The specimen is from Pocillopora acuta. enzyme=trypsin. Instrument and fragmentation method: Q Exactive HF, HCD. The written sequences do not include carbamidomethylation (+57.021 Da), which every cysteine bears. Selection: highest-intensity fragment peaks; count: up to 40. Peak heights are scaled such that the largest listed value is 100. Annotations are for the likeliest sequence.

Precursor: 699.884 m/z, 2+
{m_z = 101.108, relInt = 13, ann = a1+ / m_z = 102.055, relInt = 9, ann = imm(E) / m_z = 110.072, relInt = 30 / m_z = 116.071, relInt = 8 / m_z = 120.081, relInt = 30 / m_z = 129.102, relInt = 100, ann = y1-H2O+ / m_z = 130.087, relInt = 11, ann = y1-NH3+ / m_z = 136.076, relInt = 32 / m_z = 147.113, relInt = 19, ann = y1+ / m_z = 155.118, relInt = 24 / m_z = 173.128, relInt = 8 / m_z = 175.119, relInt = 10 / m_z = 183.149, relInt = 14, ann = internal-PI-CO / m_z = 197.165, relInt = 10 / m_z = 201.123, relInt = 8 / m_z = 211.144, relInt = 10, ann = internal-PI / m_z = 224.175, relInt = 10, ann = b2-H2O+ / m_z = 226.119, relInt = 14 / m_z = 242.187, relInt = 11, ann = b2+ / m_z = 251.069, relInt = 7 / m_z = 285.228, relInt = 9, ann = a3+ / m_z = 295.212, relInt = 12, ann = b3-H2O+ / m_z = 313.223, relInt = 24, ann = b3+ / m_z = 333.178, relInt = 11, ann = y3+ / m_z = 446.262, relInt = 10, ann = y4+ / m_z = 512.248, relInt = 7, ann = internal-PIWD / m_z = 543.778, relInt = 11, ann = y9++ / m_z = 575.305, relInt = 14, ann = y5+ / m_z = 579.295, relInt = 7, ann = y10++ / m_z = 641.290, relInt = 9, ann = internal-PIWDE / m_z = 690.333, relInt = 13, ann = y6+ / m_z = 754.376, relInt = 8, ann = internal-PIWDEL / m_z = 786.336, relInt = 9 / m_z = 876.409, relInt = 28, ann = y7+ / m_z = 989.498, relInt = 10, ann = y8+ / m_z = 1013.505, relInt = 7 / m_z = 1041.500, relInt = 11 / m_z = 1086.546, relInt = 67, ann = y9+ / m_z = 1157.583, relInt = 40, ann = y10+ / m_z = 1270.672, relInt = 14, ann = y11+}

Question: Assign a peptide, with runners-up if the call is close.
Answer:
- KLAPIWDELGEK (very strong, 99%)

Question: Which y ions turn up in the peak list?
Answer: y1, y3, y4, y5, y6, y7, y8, y9, y10 and y11.

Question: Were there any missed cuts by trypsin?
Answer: The number of missed sites is 1: after K1.

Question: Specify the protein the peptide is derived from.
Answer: Protein disulfide-isomerase (pdam_00000527, A0A3M6TYB6, Pocillopora damicornis), residues 399 to 410; the same sequence is also encoded elsewhere (other genes: 1).

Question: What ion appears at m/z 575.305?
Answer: At m/z 575.305 the ion is y5+, which denotes the last 5 residues (ELGEK), charge 1+.